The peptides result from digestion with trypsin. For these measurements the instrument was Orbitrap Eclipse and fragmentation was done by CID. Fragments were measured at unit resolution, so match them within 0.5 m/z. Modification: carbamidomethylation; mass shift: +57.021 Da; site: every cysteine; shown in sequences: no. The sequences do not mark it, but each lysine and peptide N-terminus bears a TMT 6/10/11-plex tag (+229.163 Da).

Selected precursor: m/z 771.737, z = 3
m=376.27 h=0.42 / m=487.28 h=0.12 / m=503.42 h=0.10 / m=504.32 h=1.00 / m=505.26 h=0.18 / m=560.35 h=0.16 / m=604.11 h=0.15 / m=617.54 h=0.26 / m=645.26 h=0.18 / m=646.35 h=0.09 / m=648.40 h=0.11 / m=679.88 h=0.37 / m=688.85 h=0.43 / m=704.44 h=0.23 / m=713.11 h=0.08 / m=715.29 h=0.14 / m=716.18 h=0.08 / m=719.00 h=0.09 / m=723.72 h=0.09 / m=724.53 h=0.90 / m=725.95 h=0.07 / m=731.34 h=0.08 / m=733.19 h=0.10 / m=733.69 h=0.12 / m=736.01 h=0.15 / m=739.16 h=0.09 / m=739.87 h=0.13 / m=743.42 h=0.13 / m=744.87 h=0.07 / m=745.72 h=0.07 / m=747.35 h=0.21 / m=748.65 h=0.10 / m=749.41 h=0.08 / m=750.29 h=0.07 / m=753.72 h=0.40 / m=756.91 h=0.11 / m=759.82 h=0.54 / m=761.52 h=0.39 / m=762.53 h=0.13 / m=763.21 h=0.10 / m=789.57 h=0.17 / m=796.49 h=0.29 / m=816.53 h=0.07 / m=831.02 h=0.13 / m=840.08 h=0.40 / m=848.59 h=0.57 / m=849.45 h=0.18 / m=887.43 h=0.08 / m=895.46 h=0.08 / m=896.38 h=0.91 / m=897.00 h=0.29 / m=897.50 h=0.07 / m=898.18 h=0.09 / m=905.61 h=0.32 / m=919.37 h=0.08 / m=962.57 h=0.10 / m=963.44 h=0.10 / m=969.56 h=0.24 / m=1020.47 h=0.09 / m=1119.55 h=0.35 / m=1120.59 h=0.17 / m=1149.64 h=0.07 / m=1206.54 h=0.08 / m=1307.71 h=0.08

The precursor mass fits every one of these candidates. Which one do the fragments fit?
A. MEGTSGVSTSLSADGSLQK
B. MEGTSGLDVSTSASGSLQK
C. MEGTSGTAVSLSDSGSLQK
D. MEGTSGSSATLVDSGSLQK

B, MEGTSGLDVSTSASGSLQK.

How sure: 0.99
Labelled peaks: 376.27: y1, 504.32: y2, 617.54: y3, 704.44: y4, 761.52: y5, 848.59: y6, 648.40: b4, 1020.47: b8, 1119.55: b9, 560.35: b9^2+, 1206.54: b10, 604.11: b10^2+, 1307.71: b11, 733.69: b13^2+, 905.61: b17^2+, 969.56: b18^2+, 487.28: y2-NH3, 887.43: b7-H2O, 688.85: b12-H2O^2+, 724.53: b13-H2O^2+, 796.49: b15-H2O^2+, 840.08: b16-H2O^2+, 896.38: b17-H2O^2+, 505.26: y2 isotope, 762.53: y5 isotope, 849.45: y6 isotope, 1120.59: b9 isotope